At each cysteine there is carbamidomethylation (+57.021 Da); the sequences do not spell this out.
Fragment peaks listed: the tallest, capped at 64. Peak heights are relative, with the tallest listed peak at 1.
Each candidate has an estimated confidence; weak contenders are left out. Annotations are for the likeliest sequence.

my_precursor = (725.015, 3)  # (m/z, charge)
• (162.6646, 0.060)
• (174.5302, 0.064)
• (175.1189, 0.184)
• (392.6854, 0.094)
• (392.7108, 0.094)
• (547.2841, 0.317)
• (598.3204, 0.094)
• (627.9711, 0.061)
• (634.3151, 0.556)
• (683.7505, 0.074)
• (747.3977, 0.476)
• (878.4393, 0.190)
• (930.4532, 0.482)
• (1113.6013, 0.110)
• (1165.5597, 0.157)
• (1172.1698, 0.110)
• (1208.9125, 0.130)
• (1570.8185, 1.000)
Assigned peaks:
m/z 175.1189: y1
m/z 547.2841: y5
m/z 634.3151: y6
m/z 747.3977: y7
m/z 878.4393: y8
m/z 930.4532: b9
Match: TPGFGLVEEYAMMISGVSER (highly likely)
Modifications: none
Elemental formula: C95H149N23O31S2
Calculated monoisotopic mass: 2172.0231 Da
Matched intensity: 52%
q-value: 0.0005
Precursor neutral mass: 2172.023 Da

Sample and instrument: The biological source of the sample is Schistosoma mansoni. Conditions of this sample: material: esophageal fragment; time: adult, 45 days after mouse infection. Enzymatic digestion was performed using trypsin.